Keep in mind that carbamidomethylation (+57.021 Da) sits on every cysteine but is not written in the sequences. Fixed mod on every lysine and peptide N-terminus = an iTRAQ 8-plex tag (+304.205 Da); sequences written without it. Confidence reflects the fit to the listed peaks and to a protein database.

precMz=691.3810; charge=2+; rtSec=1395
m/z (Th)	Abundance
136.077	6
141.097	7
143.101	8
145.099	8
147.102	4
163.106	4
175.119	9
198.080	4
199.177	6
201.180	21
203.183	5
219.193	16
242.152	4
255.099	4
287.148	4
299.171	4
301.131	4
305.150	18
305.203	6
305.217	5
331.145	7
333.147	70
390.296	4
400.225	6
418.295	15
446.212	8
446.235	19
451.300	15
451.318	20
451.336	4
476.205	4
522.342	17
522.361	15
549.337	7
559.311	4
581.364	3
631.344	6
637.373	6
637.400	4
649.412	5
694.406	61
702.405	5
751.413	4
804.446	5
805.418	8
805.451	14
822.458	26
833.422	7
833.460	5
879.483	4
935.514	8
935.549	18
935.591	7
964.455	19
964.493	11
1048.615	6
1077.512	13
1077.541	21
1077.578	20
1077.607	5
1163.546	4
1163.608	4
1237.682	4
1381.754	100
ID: LMMAQLTNR, high, 90%
Mods: only the fixed ones; Calculated monoisotopic mass: 1380.7524 Da; Bond coverage: 5 of 8; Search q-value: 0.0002; Order taken from the database: M3-A4, L6-N8
Annotated peaks:
175.119  y1
631.344  y5
833.422  y7
964.455  y8
418.295  b1
549.337  b2
751.413  b4
879.483  b5
390.296  a1
1381.754  p

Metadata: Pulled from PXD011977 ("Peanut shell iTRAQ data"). organism=Arachis hypogaea. Experimental condition: run type: fraction series; material: shell; extract: high-pH reversed-phase peptide fraction; itraq channels: mixed treatment conditions. Cleavage enzyme: trypsin. Analysis was carried out on TripleTOF 5600.